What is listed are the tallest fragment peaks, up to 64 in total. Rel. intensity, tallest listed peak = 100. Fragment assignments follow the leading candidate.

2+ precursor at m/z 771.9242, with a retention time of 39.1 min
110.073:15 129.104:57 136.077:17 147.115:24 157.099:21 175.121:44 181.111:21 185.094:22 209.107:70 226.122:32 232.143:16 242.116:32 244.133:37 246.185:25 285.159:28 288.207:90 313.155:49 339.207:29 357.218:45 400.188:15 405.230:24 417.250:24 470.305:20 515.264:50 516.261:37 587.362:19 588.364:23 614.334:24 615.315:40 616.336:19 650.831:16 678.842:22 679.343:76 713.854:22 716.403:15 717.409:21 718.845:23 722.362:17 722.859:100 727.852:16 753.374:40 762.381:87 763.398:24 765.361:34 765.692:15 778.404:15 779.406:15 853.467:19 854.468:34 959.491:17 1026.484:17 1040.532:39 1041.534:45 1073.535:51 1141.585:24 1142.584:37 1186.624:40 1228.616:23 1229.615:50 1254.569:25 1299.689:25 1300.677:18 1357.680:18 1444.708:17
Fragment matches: 147.115 y1 +K; 246.185 y2 +V; 959.491 y8; 1073.535 y9 +N; 1186.624 y10 +L; 244.133 b2 +DK; 357.218 b3 +L; 470.305 b4 +L; 129.104 y1-H2O; 226.122 b2-H2O; 339.207 b3-H2O
Interpretation: DKLLNDNDQLQVK
Confidence in the match: fairly confident, 90%
PTMs: none; Molecular formula: C65H111N19O24; Calculated mass: 1541.8049 Da; Error: +18.7 ppm; Matched intensity: 19%; From protein: Cell division initiation protein DivIVA (C122C_1886, A0A9Q3XTJ8); Precursor neutral mass: 1541.834 Da; Residues the ladder does not order: D1-K2, D6-Q11

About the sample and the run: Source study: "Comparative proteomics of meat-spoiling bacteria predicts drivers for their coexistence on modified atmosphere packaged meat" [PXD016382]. The sample: material: bacterial cells; medium: meat simulation medium; time: exponential growth phase. The proteins underwent trypsin digestion. Spectra were recorded on Q Exactive HF-X using HCD fragmentation.